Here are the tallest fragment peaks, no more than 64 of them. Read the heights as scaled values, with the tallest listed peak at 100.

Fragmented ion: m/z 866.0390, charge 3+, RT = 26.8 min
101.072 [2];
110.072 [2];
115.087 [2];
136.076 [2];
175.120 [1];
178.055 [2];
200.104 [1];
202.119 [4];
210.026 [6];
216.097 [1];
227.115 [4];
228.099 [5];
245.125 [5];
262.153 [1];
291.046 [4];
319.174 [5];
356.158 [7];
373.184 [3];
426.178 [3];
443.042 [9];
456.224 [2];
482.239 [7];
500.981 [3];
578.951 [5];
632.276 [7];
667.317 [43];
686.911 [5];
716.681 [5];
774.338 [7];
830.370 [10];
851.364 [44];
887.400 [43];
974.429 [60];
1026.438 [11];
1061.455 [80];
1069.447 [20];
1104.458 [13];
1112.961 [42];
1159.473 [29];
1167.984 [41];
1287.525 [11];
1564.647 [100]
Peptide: SR[Deamidated]QSSYGQHGSGSSQSSGYGQYGSR, leaning, 70%; or SRQSSYGQ[Deamidated]HGSGSSQSSGYGQYGSR, doubtful, 15%; or SRQ[Deamidated]SSYGQHGSGSSQSSGYGQYGSR, doubtful, 10%
Localization is not certain.
Protein match: Filaggrin-2 (FLG2, Q5D862); Measured neutral mass: 2595.095 Da
Annotated peaks for the first candidate:
101.07: immonium Q
110.07: immonium H
136.08: immonium Y
175.12: y(1)
216.10: QS internal
227.12: b(2)-H2O
228.10: b(2)-NH3
245.13: b(2)
262.15: y(2)
319.17: y(3)
356.16: b(3)-NH3
373.18: b(3)
482.24: y(4)
667.32: y(6)
830.37: y(7)
851.36: y(17)++
887.40: y(8)
974.43: y(9)
1061.46: y(10)
1159.47: b(11)-NH3
1167.98: b(23)++
1564.65: y(16)

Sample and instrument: Species: Chlamydomonas reinhardtii. Recorded for this sample: material: isolated lipid droplets; treatment: nitrogen starvation; genotype: abhd1-1 knockout. The digesting enzyme was trypsin. The mass spectrometer was Q Exactive HF.